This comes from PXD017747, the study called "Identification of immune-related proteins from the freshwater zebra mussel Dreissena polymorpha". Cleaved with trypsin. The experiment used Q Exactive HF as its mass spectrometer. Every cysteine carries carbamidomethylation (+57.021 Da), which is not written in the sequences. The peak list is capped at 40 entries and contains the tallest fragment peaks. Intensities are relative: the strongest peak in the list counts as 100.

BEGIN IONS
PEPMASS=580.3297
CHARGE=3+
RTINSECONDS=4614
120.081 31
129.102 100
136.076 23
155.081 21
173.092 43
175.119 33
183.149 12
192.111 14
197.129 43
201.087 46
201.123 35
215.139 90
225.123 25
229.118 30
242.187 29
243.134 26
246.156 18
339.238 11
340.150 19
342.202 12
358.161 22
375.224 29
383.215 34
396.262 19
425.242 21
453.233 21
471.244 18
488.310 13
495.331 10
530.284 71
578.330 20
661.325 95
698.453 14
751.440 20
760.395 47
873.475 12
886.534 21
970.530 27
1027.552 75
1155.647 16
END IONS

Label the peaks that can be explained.
175.119 -> y1, 246.156 -> y2, 383.215 -> y3, 192.111 -> y3(2+), 530.284 -> y4, 661.325 -> y5, 760.395 -> y6, 873.475 -> y7, 970.530 -> y8, 1027.552 -> y9, 1155.647 -> y10, 578.330 -> y10(2+), 243.134 -> b2, 358.161 -> b3, 471.244 -> b4, 225.123 -> b2-18, 340.150 -> b3-18, 453.233 -> b4-18, 751.440 -> b7-18, 425.242 -> b8-17(2+), 215.139 -> a2, 155.081 -> internal GP, 201.123 -> internal LD-28, 229.118 -> internal LD, 242.187 -> internal LK, 342.202 -> internal LDI, 396.262 -> internal LKGP, 120.081 -> imm(F)

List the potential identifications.
  ELDILKGPLVMFHAR, very strong

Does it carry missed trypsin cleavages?
The chain stayed uncut after K6, which makes 1.